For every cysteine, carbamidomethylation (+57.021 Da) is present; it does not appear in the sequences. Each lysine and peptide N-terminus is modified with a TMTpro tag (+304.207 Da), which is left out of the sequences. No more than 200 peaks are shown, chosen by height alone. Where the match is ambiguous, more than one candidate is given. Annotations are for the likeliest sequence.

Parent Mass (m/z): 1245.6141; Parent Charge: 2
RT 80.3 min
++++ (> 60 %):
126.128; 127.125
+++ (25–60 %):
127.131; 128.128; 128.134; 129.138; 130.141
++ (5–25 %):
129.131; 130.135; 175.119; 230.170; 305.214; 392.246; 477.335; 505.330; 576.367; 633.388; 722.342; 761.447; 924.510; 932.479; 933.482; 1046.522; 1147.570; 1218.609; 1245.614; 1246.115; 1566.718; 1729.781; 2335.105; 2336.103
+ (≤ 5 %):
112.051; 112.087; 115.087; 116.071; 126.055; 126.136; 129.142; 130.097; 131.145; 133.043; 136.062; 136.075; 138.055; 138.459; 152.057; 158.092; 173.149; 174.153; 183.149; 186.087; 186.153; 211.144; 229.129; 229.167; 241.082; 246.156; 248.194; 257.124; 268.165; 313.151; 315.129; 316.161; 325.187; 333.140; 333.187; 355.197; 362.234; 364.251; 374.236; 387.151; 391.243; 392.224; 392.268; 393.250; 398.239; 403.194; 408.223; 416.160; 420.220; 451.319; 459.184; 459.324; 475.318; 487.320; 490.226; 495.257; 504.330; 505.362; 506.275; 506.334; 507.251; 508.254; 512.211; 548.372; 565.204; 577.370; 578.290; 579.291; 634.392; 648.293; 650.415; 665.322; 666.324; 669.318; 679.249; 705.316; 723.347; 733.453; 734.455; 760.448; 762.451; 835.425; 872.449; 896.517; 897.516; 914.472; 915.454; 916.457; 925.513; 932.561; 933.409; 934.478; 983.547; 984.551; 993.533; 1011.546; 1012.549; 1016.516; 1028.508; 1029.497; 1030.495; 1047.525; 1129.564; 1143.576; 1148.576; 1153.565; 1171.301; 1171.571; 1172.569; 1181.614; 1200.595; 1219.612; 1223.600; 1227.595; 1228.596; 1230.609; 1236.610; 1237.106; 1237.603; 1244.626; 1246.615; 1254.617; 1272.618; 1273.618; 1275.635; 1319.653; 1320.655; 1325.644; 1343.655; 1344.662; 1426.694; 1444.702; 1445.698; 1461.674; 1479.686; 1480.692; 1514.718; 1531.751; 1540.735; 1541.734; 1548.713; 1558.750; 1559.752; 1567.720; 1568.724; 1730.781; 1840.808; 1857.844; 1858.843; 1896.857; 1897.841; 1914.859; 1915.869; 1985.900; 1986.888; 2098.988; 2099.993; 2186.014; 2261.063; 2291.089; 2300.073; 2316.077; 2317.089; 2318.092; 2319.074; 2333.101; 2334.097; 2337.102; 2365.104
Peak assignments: 175.119 y1, 246.156 y2, 333.187 y3, 420.220 y4, 507.251 y5, 578.290 y6, 665.322 y7, 722.342 y8, 835.425 y9, 932.479 y10, 1046.522 y11, 1147.570 y12, 1218.609 y13, 1319.653 y14, 1479.686 y15, 1566.718 y16, 1729.781 y17, 1857.844 y18, 1914.859 y19, 1985.900 y20, 2098.988 y21, 392.246 b1, 505.330 b2, 576.367 b3, 633.388 b4, 761.447 b5, 924.510 b6, 1011.546 b7, 1171.571 b8, 1272.618 b9, 1343.655 b10, 1444.702 b11, 1558.750 b12, 158.092 y1-NH3, 229.129 y2-NH3, 316.161 y3-NH3, 403.194 y4-NH3, 490.226 y5-NH3, 648.293 y7-NH3, 705.316 y8-NH3, 914.472 y10-H2O, 915.454 y10-NH3, 1028.508 y11-H2O, 1029.497 y11-NH3, 1129.564 y12-H2O, 1200.595 y13-H2O, 1461.674 y15-H2O, 1548.713 y16-H2O, 1840.808 y18-NH3, 1896.857 y19-H2O, 487.320 b2-H2O, 993.533 b7-H2O, 1153.565 b8-H2O, 1254.617 b9-H2O, 1325.644 b10-H2O, 1426.694 b11-H2O, 1540.735 b12-H2O, 364.251 a1, 477.335 a2, 548.372 a3, 733.453 a5, 896.517 a6, 983.547 a7, 1143.576 a8, 1244.626 a9, 1236.610 precursor-H2O^2+, 1237.106 precursor-NH3^2+, 1245.614 precursor^2+, 183.149 int(PI-CO), 186.087 int(GQ), 211.144 int(PI), 257.124 int(AGQ), 268.165 int(PIG), 313.151 int(TNP), 325.187 int(NPI), 333.140 int(SASS), 355.197 int(PIGS), 112.087 Imm-R-NH3, 133.043 Imm-C(cam), 136.075 Imm-Y, 305.214 intact tag, 126.128 reporter ion, 126.136 reporter ion, 127.125 reporter ion, 127.131 reporter ion, 128.128 reporter ion, 128.134 reporter ion, 129.131 reporter ion, 129.138 reporter ion, 129.142 reporter ion, 130.135 reporter ion, 130.141 reporter ion, 131.145 reporter ion, 393.250 b1 isotope, 506.334 b2 isotope, 508.254 y5 isotope, 577.370 b3 isotope, 579.291 y6 isotope, 634.392 b4 isotope, 666.324 y7 isotope, 723.347 y8 isotope, 734.455 a5 isotope, 762.451 b5 isotope, 897.516 a6 isotope, 916.457 y10-NH3 isotope, 925.513 b6 isotope, 933.482 y10 isotope, 934.478 y10 2nd isotope, 984.551 a7 isotope, 1012.549 b7 isotope, 1030.495 y11-NH3 isotope, 1047.525 y11 isotope, 1148.576 y12 isotope, 1172.569 b8 isotope, 1219.612 y13 isotope, 1237.603 precursor-NH3^2+ isotope, 1246.115 precursor^2+ isotope, 1246.615 precursor^2+ 2nd isotope, 1273.618 b9 isotope, 1320.655 y14 isotope, 1344.662 b10 isotope, 1445.698 b11 isotope, 1480.692 y15 isotope, 1541.734 b12-H2O isotope, 1559.752 b12 isotope, 1567.720 y16 isotope, 1568.724 y16 2nd isotope, 1730.781 y17 isotope, 1858.843 y18 isotope, 1915.869 y19 isotope, 1986.888 y20 isotope, 2099.993 y21 isotope
ID: SLAGQYSCTATNPIGSASSSAR 99%
Mods: only the fixed ones; Monoisotopic mass: 2489.2141 Da; Bonds covered: 21 of 21; Protein match: Titin (TTN, Q8WZ42); Protein positions: 9049-9070; Precursor neutral mass: 2489.214 Da; Order not fixed by the main ion series: none

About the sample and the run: Sample origin: Homo sapiens. Peptides were generated by digestion with trypsin. Instrument: Orbitrap Exploris 480 (fragmentation by HCD).